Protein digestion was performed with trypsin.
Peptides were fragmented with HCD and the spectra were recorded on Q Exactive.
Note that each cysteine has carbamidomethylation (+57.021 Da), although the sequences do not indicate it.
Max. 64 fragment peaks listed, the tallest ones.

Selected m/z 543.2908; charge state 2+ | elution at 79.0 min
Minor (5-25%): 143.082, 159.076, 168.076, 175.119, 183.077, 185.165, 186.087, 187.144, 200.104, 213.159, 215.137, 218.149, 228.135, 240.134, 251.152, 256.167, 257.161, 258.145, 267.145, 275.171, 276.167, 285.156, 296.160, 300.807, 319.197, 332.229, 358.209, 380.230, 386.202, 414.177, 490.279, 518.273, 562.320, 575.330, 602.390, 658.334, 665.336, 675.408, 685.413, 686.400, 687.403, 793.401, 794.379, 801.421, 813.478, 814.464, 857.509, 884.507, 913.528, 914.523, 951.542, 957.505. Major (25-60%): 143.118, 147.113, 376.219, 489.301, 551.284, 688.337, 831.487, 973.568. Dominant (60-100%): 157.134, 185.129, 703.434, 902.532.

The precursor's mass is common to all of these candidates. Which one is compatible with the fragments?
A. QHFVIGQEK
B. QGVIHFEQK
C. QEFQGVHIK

It's B: QGVIHFEQK.

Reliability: 0.99
Fragment annotation: 147.113 [y1+], 168.076 [b2-H2O+], 186.087 [b2+], 257.161 [a3+], 258.145 [y2-NH3+], 267.145 [b3-H2O+], 275.171 [y2+], 285.156 [b3+], 380.230 [b4-H2O+], 386.202 [y3-H2O+], 414.177 [int(HFE)], 518.273 [b5-NH3+], 551.284 [y4+], 665.336 [b6-NH3+], 688.337 [y5+], 793.401 [b7-H2O+], 794.379 [b7-NH3+], 801.421 [y6+], 957.505 [y8+]